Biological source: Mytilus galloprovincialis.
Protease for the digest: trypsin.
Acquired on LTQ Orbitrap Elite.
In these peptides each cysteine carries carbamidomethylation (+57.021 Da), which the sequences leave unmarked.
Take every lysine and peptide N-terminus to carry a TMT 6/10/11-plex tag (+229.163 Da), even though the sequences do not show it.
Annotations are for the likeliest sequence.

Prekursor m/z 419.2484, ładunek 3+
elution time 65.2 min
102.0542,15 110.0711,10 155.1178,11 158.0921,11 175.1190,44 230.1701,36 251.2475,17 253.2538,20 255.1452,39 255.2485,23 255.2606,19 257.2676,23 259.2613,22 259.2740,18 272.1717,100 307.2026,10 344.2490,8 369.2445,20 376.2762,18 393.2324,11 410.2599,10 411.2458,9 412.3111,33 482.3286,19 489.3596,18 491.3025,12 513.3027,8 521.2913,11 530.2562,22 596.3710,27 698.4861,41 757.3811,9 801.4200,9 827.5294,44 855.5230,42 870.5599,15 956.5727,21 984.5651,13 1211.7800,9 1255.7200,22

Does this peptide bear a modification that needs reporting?
No modification to report.

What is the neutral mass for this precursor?
1254.723 Da. Working: subtract the proton mass 1.00728 from the m/z, then multiply by 3.

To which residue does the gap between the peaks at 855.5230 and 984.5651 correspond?
The observed gap, 129.0421, agrees with the residue mass of glutamate (E), 129.0426.

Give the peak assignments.
y1 +R: 175.1190
y2 +P: 272.1717
y4 +EE: 530.2562
y6 +NL: 757.3811
b3++ +RIN: 307.2026
b5 +LE: 855.5230
b6 +E: 984.5651
y1-NH3: 158.0921
y2-NH3: 255.1452
b2-NH3: 482.3286
b3-NH3: 596.3710
a5: 827.5294
a6: 956.5727
E immonium: 102.0542
whole tag: 230.1701

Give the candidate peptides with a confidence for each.
RINLEEPR
Estimated confidence: near certain
Runners-up: n/a

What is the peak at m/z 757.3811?
It is y6 at m/z 757.3811: the last 6 residues (NLEEPR), charge 1+.

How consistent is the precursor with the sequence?
The calculated m/z equals 419.2489; accordingly, the error equals -1.1 ppm.

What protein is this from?
Uncharacterized protein (MGAL_10B058650, A0A8B6FVL8), residues 6 to 13.

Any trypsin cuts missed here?
1, located after R1.